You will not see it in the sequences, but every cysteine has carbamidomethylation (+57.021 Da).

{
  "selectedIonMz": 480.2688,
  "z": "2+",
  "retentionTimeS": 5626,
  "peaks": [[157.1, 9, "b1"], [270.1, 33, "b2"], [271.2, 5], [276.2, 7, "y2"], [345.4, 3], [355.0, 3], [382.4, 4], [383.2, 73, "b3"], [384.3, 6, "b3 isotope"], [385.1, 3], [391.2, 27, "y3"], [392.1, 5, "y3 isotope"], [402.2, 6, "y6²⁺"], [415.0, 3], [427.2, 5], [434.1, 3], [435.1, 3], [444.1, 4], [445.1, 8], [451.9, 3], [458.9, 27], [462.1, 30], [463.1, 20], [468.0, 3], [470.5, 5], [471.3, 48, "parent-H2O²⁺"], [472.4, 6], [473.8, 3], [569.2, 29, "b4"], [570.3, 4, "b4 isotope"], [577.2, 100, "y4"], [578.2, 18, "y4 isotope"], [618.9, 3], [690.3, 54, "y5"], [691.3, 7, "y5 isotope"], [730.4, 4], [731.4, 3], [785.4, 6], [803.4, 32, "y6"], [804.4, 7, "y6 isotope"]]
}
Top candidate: [Carbamyl]-ILLWDTR
Conf.: highly likely
Mods: carbamylation on the N-terminus; Elemental formula: C44H70N12O12; Monoisotopic mass: 958.5236 Da; Intensity explained: 75%; Cleavages seen: 5 of 6; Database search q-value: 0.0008; Neutral mass: 958.523 Da

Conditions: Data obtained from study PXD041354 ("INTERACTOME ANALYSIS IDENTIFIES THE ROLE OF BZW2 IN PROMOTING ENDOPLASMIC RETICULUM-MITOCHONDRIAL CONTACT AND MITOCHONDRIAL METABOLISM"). The sample was prepared from Homo sapiens. Sample details: strain: HEK293; material: cells; genotype: stable BZW2 expression; extract: anti-FLAG immunoprecipitation. Proteins were proteolysed with trypsin. Instrument = Orbitrap Fusion; fragmentation = CID. Fragments were measured at unit resolution, so match them within 0.5 m/z.